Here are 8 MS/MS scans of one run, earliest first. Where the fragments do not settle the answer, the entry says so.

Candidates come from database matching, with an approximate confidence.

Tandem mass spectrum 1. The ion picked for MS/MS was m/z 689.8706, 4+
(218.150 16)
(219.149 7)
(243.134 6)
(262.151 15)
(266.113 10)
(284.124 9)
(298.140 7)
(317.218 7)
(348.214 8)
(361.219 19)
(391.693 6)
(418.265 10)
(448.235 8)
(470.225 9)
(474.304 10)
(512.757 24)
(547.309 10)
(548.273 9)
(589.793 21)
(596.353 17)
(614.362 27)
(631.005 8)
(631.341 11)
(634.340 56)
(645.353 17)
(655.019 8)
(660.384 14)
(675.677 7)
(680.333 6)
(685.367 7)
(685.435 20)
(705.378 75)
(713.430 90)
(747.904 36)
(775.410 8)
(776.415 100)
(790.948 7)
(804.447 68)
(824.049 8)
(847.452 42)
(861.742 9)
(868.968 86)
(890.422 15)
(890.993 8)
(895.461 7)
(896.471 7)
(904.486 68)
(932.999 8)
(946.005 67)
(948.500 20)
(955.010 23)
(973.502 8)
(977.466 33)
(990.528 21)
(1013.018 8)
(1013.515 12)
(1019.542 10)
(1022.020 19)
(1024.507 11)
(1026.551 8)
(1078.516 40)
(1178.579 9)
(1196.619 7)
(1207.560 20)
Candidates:
#1 VRGSITVPAEADRAAIEATAAASETVAK via the M+1 peak | 99%
Peak identities:
218.150	y2
243.134	IE internal
298.140	PAE internal
317.218	y3
348.214	b7-H2O^2
418.265	y4
547.309	y5
596.353	b6-H2O
614.362	b6
631.341	y13^2
634.340	y6
685.367	parent-NH3^4
685.435	a7
705.378	y7
713.430	b7
747.904	b15^2
776.415	y8
804.447	b16^2
847.452	y9
868.968	b17^2
904.486	b18^2
946.005	b19-H2O^2
948.500	y10
955.010	b19^2
973.502	y20^2
990.528	b20^2
1013.018	y21-H2O^2
1013.515	y21-NH3^2
1019.542	y11
1022.020	y21^2
1196.619	b12

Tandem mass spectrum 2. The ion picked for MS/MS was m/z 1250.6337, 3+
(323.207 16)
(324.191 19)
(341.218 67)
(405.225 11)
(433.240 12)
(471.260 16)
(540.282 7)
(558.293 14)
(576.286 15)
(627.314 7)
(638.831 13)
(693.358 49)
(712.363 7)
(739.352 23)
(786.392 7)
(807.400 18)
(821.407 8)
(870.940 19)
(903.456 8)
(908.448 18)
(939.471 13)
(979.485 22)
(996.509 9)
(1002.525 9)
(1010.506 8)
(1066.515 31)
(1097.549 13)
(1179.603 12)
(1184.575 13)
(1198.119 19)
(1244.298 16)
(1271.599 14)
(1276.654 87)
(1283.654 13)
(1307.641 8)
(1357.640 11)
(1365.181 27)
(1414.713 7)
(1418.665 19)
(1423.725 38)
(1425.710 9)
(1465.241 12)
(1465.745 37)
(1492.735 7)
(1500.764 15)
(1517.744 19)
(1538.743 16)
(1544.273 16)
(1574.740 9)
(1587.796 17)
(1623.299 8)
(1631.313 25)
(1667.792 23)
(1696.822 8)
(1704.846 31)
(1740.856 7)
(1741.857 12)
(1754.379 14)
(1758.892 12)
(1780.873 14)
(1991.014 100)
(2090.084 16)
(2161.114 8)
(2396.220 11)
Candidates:
#1 QLVFSSSATVYGNPHAVPILEDFPLSATNPYGQTK via the M+1 peak | 99%
Peak identities:
323.207	b3-H2O
324.191	b3-NH3
341.218	b3
405.225	PHAV internal
433.240	y4
471.260	b4-NH3
558.293	b5-NH3
638.831	y12^2
693.358	y6
712.363	y13^2
807.400	y7
821.407	b16-H2O^2
870.940	b17-H2O^2
903.456	b9-H2O
908.448	y8
979.485	y9
1002.525	b10-H2O
1066.515	y10
1179.603	y11
1198.119	y22^2
1244.298	parent-H2O^3
1276.654	y12
1283.654	y24^2
1365.181	y25^2
1414.713	y26^2
1423.725	y13
1465.241	y27^2
1465.745	y27^2 13C
1500.764	y28^2
1538.743	y14
1544.273	y29^2
1587.796	y30^2
1631.313	y31^2
1667.792	y15
1704.846	y32^2
1740.856	b17-H2O
1741.857	b17-NH3
1754.379	y33^2
1758.892	b17
1780.873	y16
1991.014	y18
2090.084	y19
2161.114	y20

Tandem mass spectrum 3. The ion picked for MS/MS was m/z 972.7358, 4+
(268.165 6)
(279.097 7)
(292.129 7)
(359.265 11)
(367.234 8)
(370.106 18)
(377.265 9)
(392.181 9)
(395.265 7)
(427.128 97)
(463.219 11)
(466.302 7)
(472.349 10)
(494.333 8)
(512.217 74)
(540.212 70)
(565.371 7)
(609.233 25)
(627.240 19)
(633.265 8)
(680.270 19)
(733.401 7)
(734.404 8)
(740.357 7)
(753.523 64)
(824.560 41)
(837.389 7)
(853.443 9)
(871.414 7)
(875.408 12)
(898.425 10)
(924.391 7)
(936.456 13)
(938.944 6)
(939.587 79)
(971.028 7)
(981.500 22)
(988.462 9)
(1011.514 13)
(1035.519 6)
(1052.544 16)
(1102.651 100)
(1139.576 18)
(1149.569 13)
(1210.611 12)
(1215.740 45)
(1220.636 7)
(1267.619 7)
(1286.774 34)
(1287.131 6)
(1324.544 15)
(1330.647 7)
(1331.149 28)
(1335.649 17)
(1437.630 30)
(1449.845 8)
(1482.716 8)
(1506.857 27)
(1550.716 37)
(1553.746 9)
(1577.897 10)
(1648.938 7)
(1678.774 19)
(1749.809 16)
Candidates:
#1 C(+39.99)PEGISAPEERDLLQAGSAQM(+15.99)AAGYALYDAPALLVLK | 70%
Peak identities:
279.097	YD internal
292.129	AGY internal
359.265	y3
370.106	b3
377.265	y7^2
392.181	LYD internal
395.265	PALL internal
427.128	b4
463.219	ALYD internal
472.349	y4
494.333	PALLV internal
512.217	a5
540.212	b5
609.233	b6-H2O
627.240	b6
680.270	b7-H2O
740.357	PEERDL internal
753.523	y7
824.560	y8
875.408	b16^2
939.587	y9
1102.651	y10
1215.740	y11
1286.774	y12
1324.544	b12
1437.630	b13
1449.845	y13
1506.857	y14
1550.716	b14
1577.897	y15
1648.938	y16
1678.774	b15
1749.809	b16

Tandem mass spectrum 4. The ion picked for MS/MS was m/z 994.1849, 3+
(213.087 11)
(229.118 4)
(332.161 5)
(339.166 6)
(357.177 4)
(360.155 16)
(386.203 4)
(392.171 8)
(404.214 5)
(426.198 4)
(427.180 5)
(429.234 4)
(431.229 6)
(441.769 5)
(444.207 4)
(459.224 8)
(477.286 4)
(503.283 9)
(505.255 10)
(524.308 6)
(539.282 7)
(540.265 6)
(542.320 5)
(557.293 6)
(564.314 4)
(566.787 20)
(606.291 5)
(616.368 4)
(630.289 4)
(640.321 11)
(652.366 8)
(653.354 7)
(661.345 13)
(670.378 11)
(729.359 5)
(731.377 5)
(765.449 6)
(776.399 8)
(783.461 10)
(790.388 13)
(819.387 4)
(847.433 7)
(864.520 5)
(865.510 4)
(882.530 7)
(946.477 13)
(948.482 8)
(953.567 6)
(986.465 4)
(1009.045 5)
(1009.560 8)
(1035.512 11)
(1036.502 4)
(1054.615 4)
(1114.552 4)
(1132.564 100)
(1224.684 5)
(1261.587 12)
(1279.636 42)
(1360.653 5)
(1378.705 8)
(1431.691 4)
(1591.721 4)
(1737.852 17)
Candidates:
#1 QSIDLIIVATSTPDFVFPSTAC(+57.02)IVQEK via the M+1 peak | 99%
Peak identities:
213.087	PD internal
229.118	ID internal
332.161	FPS internal
339.166	VQE-H2O internal
357.177	VQE internal
360.155	PDF internal
386.203	y3-H2O
404.214	y3
426.198	b4-H2O
427.180	b4-NH3
429.234	SIDL internal
431.229	VFPS internal
444.207	b4
459.224	PDFV internal
503.283	y4
539.282	b5-H2O
540.265	b5-NH3
557.293	b5
566.787	y10^2
606.291	PDFVF internal
616.368	y5
630.289	PSTAC(+57.02)I internal
640.321	y11^2
652.366	b6-H2O
653.354	b6-NH3
670.378	b6
765.449	b7-H2O
776.399	y6
783.461	b7
847.433	y7
864.520	b8-H2O
865.510	b8-NH3
882.530	b8
948.482	y8
953.567	b9
1035.512	y9
1054.615	b10
1114.552	y10-H2O
1132.564	y10
1224.684	b12-H2O
1279.636	y11
1378.705	y12
1737.852	y15

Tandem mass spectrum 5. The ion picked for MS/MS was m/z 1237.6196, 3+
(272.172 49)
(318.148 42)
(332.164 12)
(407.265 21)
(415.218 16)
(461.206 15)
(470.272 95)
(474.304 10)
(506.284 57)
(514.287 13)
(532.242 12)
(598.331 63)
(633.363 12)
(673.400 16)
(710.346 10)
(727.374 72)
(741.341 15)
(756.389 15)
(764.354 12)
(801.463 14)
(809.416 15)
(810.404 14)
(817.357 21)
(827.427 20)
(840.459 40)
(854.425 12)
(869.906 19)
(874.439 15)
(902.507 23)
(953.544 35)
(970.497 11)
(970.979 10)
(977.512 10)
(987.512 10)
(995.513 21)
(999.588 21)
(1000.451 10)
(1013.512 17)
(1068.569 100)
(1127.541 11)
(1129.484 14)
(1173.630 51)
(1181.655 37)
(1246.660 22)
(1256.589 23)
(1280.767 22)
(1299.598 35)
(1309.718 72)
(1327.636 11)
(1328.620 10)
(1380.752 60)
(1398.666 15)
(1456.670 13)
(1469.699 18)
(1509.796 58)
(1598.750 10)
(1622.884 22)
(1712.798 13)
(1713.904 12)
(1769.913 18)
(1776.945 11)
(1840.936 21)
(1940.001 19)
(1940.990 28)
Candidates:
#1 VTVDVNQAWNEAEAATGIAM(+15.99)LEAAGIDLIEQPTPR via the M+1 peak | 99%
Peak identities:
272.172	y2
332.164	IAM(+15.99) internal
415.218	b4
461.206	AM(+15.99)LE internal
470.272	y4
514.287	b5
598.331	y5
710.346	y6-NH3
727.374	y6
756.389	b7
809.416	b8-H2O
810.404	b8-NH3
827.427	b8
840.459	y7
953.544	y8
977.512	y18^2
1013.512	b9
1068.569	y9
1127.541	b10
1181.655	y10
1256.589	b11
1309.718	y12
1327.636	b12
1380.752	y13
1456.670	b13
1509.796	y14
1598.750	b15
1622.884	y15
1769.913	y16
1776.945	y17-CH4SO
1840.936	y17

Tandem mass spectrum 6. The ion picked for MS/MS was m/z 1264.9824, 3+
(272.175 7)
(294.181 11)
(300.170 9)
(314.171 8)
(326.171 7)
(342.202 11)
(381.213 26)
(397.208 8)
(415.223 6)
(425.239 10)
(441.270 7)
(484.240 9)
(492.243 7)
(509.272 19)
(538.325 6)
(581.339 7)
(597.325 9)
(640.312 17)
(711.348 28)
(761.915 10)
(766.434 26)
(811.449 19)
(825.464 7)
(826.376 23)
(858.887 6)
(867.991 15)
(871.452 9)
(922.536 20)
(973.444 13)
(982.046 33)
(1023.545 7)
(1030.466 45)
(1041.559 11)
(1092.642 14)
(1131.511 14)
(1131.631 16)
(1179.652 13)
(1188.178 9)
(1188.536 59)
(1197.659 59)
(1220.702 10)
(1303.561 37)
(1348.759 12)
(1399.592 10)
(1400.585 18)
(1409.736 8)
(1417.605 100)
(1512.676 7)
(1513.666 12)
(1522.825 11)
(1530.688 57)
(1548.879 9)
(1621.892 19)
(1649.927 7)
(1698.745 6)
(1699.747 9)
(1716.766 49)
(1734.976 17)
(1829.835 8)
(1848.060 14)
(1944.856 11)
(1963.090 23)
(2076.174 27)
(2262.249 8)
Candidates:
#1 EALTSLQQGLRPDIVLLDIWLNDGTGFDAMQSFK via the M+1 peak | 99%
Peak identities:
272.175	IW-CO internal
294.181	y2
300.170	IW internal
314.171	b3
326.171	PDI internal
342.202	LLD internal
381.213	y3
397.208	b4-H2O
415.223	b4
425.239	PDIV internal
441.270	DIVL internal
484.240	b5-H2O
492.243	y4-NH3
509.272	y4
538.325	PDIVL internal
597.325	b6-H2O
640.312	y5
711.348	y6
761.915	b14^2
811.449	b15^2
826.376	y7
858.887	y15^2
867.991	b16^2
871.452	b8
973.444	y8
982.046	b18^2
1023.545	b10-H2O
1030.466	y9
1041.559	b10
1131.511	y10
1131.631	b20^2
1179.652	b11-H2O
1188.178	b21^2
1188.536	y11
1197.659	b11
1303.561	y12
1399.592	y13-H2O
1400.585	y13-NH3
1409.736	b13
1417.605	y13
1512.676	y14-H2O
1513.666	y14-NH3
1522.825	b14
1530.688	y14
1621.892	b15
1698.745	y15-H2O
1699.747	y15-NH3
1716.766	y15
1734.976	b16
1848.060	b17
1963.090	b18
2076.174	b19
2262.249	b20

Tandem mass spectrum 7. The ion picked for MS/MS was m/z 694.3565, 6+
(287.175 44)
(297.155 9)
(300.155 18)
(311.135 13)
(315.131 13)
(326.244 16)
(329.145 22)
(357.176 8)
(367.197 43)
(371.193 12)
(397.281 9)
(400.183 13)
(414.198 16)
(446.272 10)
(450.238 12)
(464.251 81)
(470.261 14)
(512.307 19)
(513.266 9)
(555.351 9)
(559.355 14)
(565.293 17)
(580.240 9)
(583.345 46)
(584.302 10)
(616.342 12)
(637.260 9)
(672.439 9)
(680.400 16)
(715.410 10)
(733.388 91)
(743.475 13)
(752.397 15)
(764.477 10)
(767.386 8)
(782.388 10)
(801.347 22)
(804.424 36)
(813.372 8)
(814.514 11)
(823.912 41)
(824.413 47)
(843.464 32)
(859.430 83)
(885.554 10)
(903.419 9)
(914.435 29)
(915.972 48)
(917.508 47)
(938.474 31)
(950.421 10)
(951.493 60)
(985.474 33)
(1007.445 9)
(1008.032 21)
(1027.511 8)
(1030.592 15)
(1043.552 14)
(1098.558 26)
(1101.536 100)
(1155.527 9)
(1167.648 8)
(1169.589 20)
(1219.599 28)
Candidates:
#1 VLLADAPYFGDGLAENVAEQALAIANDYSHILAPATPYGK via the M+2 peak | 90%
Peak identities:
300.155	LAD internal
311.135	AEQ-H2O internal
315.131	AEN internal
326.244	b3
329.145	AEQ internal
357.176	DGLA internal
367.197	y3
371.193	LADA internal
397.281	b4
400.183	AEQA internal
414.198	AENV internal
464.251	y4
512.307	b5
555.351	a6
565.293	y5
580.240	PYFGD internal
583.345	b6
637.260	PYFGDG internal
680.400	b7
733.388	y7
804.424	y8
823.912	y15^2
824.413	y15^2 13C
843.464	b8
859.430	y16^2
915.972	y17^2
917.508	y9
951.493	y18^2
1008.032	y19^2
1030.592	y10
1043.552	y20^2
1167.648	y11
1219.599	b12

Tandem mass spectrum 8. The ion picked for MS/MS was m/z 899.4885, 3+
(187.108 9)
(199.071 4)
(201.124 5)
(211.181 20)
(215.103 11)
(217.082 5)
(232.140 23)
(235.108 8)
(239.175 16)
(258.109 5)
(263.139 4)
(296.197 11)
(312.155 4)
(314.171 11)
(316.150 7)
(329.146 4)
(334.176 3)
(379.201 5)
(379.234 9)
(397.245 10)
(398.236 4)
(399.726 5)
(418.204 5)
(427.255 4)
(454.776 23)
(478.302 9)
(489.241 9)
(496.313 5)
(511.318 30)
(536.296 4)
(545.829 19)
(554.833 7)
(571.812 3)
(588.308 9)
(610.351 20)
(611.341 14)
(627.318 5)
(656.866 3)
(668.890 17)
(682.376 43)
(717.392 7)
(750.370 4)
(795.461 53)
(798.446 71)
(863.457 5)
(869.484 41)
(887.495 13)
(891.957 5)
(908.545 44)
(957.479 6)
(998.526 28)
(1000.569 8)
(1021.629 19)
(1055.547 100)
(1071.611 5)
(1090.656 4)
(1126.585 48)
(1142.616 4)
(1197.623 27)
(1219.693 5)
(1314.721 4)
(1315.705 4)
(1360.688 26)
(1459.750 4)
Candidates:
#1 (+26.02)-VLGTVDALLLSEVYAAGEAPIVAADGR | 85%
Peak identities:
187.108	VD-CO internal
199.071	SE-H2O internal
201.124	TV internal
211.181	a2
215.103	VD internal
217.082	SE internal
232.140	y2
235.108	YA internal
239.175	b2
258.109	AGE internal
263.139	VY internal
296.197	b3
316.150	TVD internal
329.146	AAGE internal
334.176	VYA internal
379.234	b4-H2O
397.245	b4
399.726	y8^2
418.204	y4
478.302	b5-H2O
489.241	y5
496.313	b5
588.308	y6
611.341	b6
682.376	b7
795.461	b8
798.446	y8
869.484	y9
908.545	b9
998.526	y10
1021.629	b10
1055.547	y11
1090.656	b11-H2O
1126.585	y12
1197.623	y13
1219.693	b12-H2O
1360.688	y14
1459.750	y15

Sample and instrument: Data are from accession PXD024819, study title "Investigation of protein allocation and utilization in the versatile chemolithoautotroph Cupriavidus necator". The origin of the sample is Cupriavidus necator H16. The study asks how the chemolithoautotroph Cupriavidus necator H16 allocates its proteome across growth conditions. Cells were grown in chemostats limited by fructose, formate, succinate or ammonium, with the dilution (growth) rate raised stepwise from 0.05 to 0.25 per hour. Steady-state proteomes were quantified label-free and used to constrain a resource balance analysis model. The sample: strain: H16 (DSM 428); genome: GCA_000009285.2; material: whole cells; setting: chemostat steady state; medium: minimal medium, ammonium limitation (fructose carbon source); dilution rate: 0.20 per hour. Cleavage enzyme: trypsin. Acquisition: HCD on Q Exactive HF.